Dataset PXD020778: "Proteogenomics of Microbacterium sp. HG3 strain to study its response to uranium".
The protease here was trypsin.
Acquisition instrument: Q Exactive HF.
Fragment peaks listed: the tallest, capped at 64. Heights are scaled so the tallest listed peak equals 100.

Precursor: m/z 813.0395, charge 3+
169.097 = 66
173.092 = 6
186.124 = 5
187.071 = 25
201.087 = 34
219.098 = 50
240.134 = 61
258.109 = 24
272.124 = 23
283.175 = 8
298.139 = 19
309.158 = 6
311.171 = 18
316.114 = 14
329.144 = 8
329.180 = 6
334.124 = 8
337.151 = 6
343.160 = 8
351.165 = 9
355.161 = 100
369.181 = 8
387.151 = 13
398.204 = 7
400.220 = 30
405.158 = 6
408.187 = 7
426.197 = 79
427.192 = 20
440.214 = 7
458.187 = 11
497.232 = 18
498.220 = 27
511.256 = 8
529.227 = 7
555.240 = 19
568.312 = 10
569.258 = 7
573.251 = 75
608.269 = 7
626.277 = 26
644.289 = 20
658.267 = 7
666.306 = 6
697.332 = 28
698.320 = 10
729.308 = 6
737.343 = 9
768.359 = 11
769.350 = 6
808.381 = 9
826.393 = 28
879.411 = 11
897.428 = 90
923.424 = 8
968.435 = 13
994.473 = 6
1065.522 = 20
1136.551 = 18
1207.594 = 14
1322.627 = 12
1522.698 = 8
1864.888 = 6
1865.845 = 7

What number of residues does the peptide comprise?
The peptide has 26 residues.

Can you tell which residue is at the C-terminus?
Glutamate, written E.

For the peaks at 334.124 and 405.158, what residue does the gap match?
Gap 71.034: alanine (A), residue mass 71.037.

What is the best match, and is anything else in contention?
KAEAPAEEAPAAADAEAAEAPAADAE (near certain)

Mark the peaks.
169.097 -> int(AP) | 187.071 -> int(AD) | 201.087 -> y2-H2O | 219.098 -> y2 | 240.134 -> b5-H2O++ | 258.109 -> int(AAD) | 272.124 -> int(AEA) | 298.139 -> int(EAP) | 311.171 -> b3-H2O | 316.114 -> y3-H2O | 329.144 -> int(AAAD) | 329.180 -> b3 | 334.124 -> y3 | 343.160 -> int(AEAA) | 355.161 -> int(PAAD) | 387.151 -> y4-H2O | 400.220 -> b4 | 405.158 -> y4 | 426.197 -> int(PAAAD) | 440.214 -> b9-H2O++ | 458.187 -> y5-H2O | 497.232 -> int(PAAADA) | 498.220 -> int(PAEEA) | 555.240 -> y6-H2O | 568.312 -> b6 | 573.251 -> y6 | 626.277 -> y7-H2O | 644.289 -> y7 | 697.332 -> b15++ | 808.381 -> b8-H2O | 826.393 -> b8 | 879.411 -> b9-H2O | 897.428 -> b9 | 994.473 -> b10 | 1065.522 -> b11 | 1136.551 -> b12 | 1207.594 -> b13 | 1322.627 -> b14 | 1522.698 -> b16

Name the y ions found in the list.
y2, y3, y4, y6 and y7.

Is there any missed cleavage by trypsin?
1, after K1.

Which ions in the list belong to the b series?
b3, b4, b6, b8, b9, b10, b11, b12, b13, b14, b15 and b16.